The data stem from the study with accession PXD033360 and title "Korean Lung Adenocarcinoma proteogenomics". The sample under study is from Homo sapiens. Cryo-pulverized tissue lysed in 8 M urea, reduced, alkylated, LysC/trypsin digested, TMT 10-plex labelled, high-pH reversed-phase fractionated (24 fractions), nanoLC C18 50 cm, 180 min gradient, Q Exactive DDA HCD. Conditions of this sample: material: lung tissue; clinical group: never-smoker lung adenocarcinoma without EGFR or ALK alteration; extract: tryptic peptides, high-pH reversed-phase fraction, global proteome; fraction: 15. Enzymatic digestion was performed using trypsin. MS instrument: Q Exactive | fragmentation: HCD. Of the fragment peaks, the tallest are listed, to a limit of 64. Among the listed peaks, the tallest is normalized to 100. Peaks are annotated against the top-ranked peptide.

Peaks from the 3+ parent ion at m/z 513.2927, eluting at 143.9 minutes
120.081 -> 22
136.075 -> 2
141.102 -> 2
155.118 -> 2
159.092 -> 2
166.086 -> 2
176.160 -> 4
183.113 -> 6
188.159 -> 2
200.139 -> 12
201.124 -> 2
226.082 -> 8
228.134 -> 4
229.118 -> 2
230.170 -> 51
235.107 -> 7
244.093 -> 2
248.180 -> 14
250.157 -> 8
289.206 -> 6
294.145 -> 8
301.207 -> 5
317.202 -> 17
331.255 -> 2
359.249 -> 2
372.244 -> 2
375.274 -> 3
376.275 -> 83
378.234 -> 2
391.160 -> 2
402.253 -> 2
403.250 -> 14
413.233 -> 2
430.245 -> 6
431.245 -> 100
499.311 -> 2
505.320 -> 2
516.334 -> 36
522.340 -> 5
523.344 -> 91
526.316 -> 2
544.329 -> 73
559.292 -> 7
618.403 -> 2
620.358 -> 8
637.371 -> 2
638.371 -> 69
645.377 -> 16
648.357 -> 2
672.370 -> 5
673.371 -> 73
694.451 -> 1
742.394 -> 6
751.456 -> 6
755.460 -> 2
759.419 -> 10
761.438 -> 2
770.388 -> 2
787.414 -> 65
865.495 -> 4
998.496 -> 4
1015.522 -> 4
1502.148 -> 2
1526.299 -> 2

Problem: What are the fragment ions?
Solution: {"120.081": "immonium F", "200.139": "int. NL-CO", "201.124": "int. ID-CO", "226.082": "int. EN-H2O", "228.134": "int. NL", "229.118": "int. ID", "230.170": "whole tag", "244.093": "int. EN", "289.206": "a1+", "317.202": "b1+", "359.249": "y1-NH3+", "376.275": "y1+", "403.250": "a2+", "413.233": "b2-H2O+", "431.245": "b2+", "516.334": "a3+", "523.344": "y2+", "526.316": "b3-H2O+", "544.329": "b3+", "620.358": "y3-H2O+", "638.371": "y3+", "645.377": "a4+", "673.371": "b4+", "751.456": "y4+", "759.419": "a5+", "770.388": "b5-NH3+", "787.414": "b5+", "865.495": "y5+", "998.496": "b7-NH3+", "1015.522": "b7+"}

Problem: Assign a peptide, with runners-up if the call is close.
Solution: [TMT6plex]-SNLENIDFK[TMT6plex] [very strong, 99%]

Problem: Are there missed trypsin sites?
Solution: None present.

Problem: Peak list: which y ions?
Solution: y1, y2, y3, y4 and y5.

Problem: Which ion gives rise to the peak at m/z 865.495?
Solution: You are looking at y5+ at m/z 865.495, which corresponds to the last 5 residues (NIDFK), charge 1+.